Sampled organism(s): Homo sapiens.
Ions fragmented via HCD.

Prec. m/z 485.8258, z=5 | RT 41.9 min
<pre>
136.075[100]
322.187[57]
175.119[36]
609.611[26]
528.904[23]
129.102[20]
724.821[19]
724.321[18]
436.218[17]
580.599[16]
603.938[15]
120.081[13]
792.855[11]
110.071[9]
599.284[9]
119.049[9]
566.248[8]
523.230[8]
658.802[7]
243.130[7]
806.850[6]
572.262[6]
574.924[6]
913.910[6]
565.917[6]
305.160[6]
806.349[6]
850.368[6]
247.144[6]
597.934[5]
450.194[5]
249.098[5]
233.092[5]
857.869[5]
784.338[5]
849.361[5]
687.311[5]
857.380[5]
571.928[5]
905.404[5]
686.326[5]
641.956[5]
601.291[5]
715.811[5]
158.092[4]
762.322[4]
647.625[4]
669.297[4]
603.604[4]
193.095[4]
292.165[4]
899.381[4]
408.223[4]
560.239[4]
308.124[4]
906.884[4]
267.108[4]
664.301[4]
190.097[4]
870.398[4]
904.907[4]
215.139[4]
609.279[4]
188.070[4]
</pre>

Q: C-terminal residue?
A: Arginine, i.e. R.

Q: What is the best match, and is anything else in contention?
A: KYSGYLEHMDRPFDSNYFR (confident)

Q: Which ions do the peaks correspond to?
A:
136.08 → Imm-Y
322.19 → y2+
175.12 → y1+
609.61 → b15+++
528.90 → y12+++
724.82 → y11++ M+1
724.32 → y11++
436.22 → b4+
580.60 → b14+++
120.08 → Imm-F
792.86 → y12++
110.07 → Imm-H
599.28 → b5+
658.80 → y10++
243.13 → y3++
913.91 → b15++
305.16 → y2-NH3+
249.10 → int. EH-H2O
857.38 → y13++
905.40 → b15-NH3++
686.33 → y5+
601.29 → y9++
715.81 → y11-NH3++
158.09 → y1-NH3+
647.63 → b16+++
669.30 → y5-NH3+
292.17 → b2+
408.22 → a4+
308.12 → int. YSG
267.11 → int. EH
870.40 → b14++
904.91 → b15-H2O++

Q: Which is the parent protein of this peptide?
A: Inactive peptidyl-prolyl cis-trans isomerase FKBP6 (FKBP6, O75344), residues 60 to 78.

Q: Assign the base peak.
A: The annotation at m/z 136.075 is Imm-Y, which stands for the immonium ion of tyrosine.